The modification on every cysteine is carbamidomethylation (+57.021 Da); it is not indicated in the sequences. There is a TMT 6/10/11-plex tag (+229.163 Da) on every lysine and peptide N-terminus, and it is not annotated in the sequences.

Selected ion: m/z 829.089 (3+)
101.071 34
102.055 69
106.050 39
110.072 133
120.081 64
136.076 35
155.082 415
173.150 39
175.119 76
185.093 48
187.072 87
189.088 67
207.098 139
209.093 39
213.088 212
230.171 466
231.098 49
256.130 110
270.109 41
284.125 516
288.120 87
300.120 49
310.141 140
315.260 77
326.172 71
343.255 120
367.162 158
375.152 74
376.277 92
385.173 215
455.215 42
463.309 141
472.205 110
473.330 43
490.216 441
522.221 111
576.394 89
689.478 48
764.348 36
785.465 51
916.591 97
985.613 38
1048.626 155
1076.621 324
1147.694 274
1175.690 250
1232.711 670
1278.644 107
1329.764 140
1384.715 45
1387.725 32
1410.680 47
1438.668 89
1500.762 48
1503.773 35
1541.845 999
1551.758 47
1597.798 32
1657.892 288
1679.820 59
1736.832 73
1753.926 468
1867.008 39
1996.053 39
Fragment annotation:
1541.85,b10
1232.71,b7
284.13,internal EPG
1753.93,b12
230.17,tag ion
490.22,y5
155.08,internal GP
1076.62,b5
1147.69,a6
1175.69,b6
385.17,internal PGET
213.09,internal PD
367.16,internal GPPD
1048.63,a5
1329.76,b8
310.14,internal PPD
207.10,y2
343.26,b1
522.22,internal PPDPD
472.21,y5-H2O
916.59,b4
288.12,internal GET
187.07,internal GE
315.26,a1
375.15,y4-H2O
326.17,internal PDL
102.06,immonium E
189.09,y2-H2O
231.10,internal ET
185.09,internal PD-CO
455.22,internal PDLE
270.11,internal GET-H2O
106.05,y1
1996.05,b14
1867.01,b13
Top hit: LSKECVGPPDPDLEPGETS
Reliability: almost certain
Modified residues: only the fixed ones | Molecular formula: C101[13C]8H175N23[15N]2O38S | Theoretical neutral mass: 2484.2460 Da | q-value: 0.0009 | From protein: GRIP1-associated protein 1 (GRIPAP1, Q4V328) | Residues: 823-841 | Protein's organism: Homo sapiens | Observed mass: 2484.245 Da | Order not fixed by the main ion series: S2-E4, P9-D10, P11-D12, P15-E17

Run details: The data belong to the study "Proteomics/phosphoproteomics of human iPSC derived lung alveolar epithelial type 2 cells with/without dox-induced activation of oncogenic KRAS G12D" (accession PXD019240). The sample was prepared from Homo sapiens. Cleaved with trypsin. Instrument used: Q Exactive HF-X. Where isotope peaks gave a fragment's charge, it was converted to its singly charged m/z.